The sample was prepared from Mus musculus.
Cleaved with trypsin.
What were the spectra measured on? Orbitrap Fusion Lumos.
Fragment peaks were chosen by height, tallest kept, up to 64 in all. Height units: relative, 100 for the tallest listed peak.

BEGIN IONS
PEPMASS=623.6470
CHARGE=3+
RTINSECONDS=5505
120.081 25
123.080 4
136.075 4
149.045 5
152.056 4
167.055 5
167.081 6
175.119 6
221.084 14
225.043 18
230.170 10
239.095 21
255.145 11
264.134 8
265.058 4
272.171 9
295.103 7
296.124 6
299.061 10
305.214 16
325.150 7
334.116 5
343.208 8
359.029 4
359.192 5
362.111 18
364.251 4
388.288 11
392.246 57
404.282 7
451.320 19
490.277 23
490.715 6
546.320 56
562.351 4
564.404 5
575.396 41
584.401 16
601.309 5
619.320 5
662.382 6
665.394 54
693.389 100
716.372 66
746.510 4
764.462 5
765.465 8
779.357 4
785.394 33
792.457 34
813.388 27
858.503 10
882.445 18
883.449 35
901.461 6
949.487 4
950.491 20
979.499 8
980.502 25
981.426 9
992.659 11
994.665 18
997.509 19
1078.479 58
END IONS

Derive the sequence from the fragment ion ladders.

The precursor is at m/z 623.6470, its charge is 3+, and its neutral mass is 1867.919 Da.

Start at 19.018 (water plus a proton) and follow the y series from the C-terminus:
y1 175.119: +156.101 = R
y2 272.171: +97.052 = P
y3 343.208: +71.037 = A
y4 490.277: +147.069 = F
y5 619.320: +129.043 = E
y6 716.372: +97.052 = P
Subtract the last y ion from the whole peptide (MH+): 1152.55 = a gap (residues unknown)

b series, N-terminal residue first, counted from a proton (1.007):
b1 392.246: +391.239 = S with the terminal +304.21
b3 546.320: +154.074 = a mass that would fit G + P
b4 693.389: +147.069 = F
b5 792.457: +99.068 = V

Between the cleavages of b 792.457 and y 716.372, by the precursor mass: 361.10 = a gap (residues unknown)

These singly charged ions give only part of the sequence: (tmtpro)-S<gap 154.074>FV<gap 361.10>PEFAPR.

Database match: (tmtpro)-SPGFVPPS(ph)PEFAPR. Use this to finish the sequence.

- PG: calculated 154.074, observed 154.074
- PPS(ph): calculated 361.104, observed 361.10
Total: 1867.919 Da calculated, 1867.919 Da from the precursor.

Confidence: 99%
Annotated peaks:
  693.389 b4+
  716.372 y6+
  392.246 b1+
  546.320 b3+
  665.394 a4+
  792.457 b5+
  785.394 y7-H3PO4+
  120.081 imm F
  490.277 y4+
  882.445 y8-H3PO4+
  362.111 internal PPS(ph)
  305.214 whole tag
  255.145 y2-NH3+
  272.171 y2+
  343.208 y3+
  979.499 y9-H3PO4+
  490.715 y8++
  175.119 y1+
  764.462 a5+
  619.320 y5+
  601.309 y5-H2O+
  265.058 internal PS(ph)
  364.251 a1+